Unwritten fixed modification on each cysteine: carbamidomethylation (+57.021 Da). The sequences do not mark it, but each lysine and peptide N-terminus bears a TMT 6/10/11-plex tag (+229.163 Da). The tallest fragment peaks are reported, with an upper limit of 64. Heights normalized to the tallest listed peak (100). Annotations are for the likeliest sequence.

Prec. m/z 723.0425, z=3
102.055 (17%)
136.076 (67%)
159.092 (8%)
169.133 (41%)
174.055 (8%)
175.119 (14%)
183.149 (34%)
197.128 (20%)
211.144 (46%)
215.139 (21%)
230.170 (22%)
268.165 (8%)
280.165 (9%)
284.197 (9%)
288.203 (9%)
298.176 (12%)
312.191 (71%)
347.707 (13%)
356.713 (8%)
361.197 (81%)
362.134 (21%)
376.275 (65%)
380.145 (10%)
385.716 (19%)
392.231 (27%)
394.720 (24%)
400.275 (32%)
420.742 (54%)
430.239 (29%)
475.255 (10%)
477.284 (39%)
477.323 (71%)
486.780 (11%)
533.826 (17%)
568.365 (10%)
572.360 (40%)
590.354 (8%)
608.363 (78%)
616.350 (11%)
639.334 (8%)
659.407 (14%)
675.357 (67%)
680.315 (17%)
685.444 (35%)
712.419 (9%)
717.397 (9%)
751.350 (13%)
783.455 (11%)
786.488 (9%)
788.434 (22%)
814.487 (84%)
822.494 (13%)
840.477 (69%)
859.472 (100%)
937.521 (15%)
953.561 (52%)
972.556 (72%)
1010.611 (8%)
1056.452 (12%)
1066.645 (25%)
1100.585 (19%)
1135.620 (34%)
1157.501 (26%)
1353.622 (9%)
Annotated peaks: {"175.12": "y1 +R", "361.20": "y2 +W", "680.32": "y5 +GFD", "751.35": "y6 +A", "1056.45": "y8 +SW[Dioxidation]", "1157.50": "y9 +T", "1353.62": "y11 +PV", "400.28": "b2 +IG", "572.36": "b4 +TA", "685.44": "b5 +L", "814.49": "b6 +E", "1010.61": "b8 +PV", "786.49": "a6", "280.17": "internal PVT-H2O", "298.18": "internal PVT", "102.06": "imm. E", "159.09": "imm. W", "230.17": "whole tag"}
Call: IGTALEPVTSW[Dioxidation]AGFDWR, probability 85%; else none of these, probability 15%
Modified residues: dioxidation on W11 | Elemental formula: C97[13C]4H148N23[15N]O29 | Precursor mass error: +5.0 ppm | Share of listed intensity explained: 24% | Protein match: Ferrous iron transport protein B (feoB, A0ABX6NGD5) | Precursor neutral mass: 2166.106 Da

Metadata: Taxon: Oceanidesulfovibrio marinus. Sample conditions: run type: fraction series; strain: CS1; material: cells. The proteins were cleaved with trypsin. The peptide ions were fragmented by HCD; the mass spectrometer was Q Exactive Plus.